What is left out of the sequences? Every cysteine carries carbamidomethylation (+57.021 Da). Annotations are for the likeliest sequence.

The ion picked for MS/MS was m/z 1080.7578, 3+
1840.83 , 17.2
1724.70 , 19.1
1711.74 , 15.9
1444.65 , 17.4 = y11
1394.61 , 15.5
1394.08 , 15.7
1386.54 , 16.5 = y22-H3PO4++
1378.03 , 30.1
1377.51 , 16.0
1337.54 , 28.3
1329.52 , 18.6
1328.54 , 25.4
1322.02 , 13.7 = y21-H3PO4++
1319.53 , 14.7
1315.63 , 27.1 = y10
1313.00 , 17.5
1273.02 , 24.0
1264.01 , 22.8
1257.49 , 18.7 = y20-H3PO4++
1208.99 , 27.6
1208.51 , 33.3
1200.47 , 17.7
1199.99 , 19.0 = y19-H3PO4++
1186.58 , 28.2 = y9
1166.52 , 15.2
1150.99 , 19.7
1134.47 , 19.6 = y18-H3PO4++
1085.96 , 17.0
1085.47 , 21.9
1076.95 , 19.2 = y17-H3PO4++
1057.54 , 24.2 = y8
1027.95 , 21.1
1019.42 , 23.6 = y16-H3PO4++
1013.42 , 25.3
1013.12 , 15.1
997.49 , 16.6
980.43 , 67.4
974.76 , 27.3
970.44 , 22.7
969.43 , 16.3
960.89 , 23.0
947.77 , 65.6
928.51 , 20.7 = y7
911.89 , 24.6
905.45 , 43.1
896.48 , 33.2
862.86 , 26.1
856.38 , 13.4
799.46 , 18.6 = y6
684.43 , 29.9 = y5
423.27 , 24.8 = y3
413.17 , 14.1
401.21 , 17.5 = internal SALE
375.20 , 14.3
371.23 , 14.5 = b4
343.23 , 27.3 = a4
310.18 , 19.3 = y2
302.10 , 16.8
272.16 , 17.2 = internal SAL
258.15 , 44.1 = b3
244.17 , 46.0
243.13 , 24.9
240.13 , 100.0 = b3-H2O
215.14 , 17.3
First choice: VSALEEDMDDVES(ph)S(ph)EEEEEEDEK(+4)LER(+6) (high)
Explained intensity: 36%
Protein: Pre-mRNA-splicing factor 38A (PRPF38A, Q8NAV1)
Protein positions: 181-206
Measured neutral mass: 3239.252 Da

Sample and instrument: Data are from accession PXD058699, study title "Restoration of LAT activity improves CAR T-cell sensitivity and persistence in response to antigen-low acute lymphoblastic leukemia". The sample derives from Homo sapiens. Conditions of this sample: strain: Jurkat (CD22BBz CAR clone) co-incubated with NALM6; material: cells; time: 15 min co-incubation; extract: phosphopeptides (TiO2 and Fe-NTA enrichment); fraction: high pH fraction 6. Protease: trypsin. Spectra were acquired by HCD fragmentation; the instrument was Q Exactive HF-X.